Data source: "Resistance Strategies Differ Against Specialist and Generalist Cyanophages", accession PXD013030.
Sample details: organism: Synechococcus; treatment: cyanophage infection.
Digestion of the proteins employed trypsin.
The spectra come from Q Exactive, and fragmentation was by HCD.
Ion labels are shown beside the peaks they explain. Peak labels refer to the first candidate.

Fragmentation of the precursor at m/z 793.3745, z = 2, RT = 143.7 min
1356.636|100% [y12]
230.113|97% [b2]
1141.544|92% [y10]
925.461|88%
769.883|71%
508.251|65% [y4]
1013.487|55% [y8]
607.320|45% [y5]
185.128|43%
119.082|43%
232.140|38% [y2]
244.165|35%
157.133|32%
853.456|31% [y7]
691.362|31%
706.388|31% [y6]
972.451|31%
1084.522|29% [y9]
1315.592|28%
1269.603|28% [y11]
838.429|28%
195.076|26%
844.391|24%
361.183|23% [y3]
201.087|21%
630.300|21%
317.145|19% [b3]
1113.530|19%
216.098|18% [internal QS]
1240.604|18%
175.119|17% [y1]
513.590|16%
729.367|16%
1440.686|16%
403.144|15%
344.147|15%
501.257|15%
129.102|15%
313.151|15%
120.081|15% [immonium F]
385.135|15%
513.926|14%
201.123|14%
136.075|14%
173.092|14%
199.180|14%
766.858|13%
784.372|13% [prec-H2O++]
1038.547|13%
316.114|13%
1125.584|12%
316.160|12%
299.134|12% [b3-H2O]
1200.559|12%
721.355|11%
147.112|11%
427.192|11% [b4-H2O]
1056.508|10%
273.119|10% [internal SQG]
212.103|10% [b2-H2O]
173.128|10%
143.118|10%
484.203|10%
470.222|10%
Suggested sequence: TQSQGAC[+57.0215]FVVFEGR (prob. 0.99)
PTMs: carbamidomethylation on C7
Monoisotopic mass: 1584.7355 Da
Precursor mass error: -0.6 ppm
Matched intensity: 45%
Bond coverage: 12 of 13
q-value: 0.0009
Termini: one end was not made by the enzyme